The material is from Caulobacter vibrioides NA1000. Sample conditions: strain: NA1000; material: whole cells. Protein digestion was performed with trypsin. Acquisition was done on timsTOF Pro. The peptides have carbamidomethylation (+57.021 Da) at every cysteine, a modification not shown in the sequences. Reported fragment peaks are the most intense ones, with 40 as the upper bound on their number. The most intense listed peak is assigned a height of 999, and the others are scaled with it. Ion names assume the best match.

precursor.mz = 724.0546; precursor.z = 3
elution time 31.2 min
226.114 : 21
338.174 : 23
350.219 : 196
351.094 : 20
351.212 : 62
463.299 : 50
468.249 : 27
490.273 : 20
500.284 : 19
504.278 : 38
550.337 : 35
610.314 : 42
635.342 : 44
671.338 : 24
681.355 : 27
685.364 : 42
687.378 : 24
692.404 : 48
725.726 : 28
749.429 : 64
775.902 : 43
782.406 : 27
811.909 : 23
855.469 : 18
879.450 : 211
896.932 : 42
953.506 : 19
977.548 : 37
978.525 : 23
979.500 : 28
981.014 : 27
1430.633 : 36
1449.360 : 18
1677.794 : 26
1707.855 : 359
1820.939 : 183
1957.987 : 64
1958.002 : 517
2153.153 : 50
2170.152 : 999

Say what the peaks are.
{"610.314": "y5", "681.355": "y6", "782.406": "y7", "879.450": "y8", "504.278": "y9++", "1707.855": "y17", "1820.939": "y18", "1958.002": "y19", "979.500": "y19++", "350.219": "b3", "463.299": "b4", "550.337": "b5", "692.404": "b7", "749.429": "b8", "977.548": "b10", "953.506": "b19-NH3++", "2170.152": "prec"}

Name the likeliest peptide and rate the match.
LVHISAAGVEADKPTAFNTTK
Assignment confidence: 99%
Alternative assignments: -

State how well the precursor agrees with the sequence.
The m/z should be 724.0549 in theory, so the error is -0.5 ppm.

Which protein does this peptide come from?
NADH-ubiquinone oxidoreductase (CCNA_02993, A0A0H3CBZ3), residues 106 to 126.

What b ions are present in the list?
b3, b4, b5, b7, b8 and b10.

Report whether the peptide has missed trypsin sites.
Missed cleavages: none.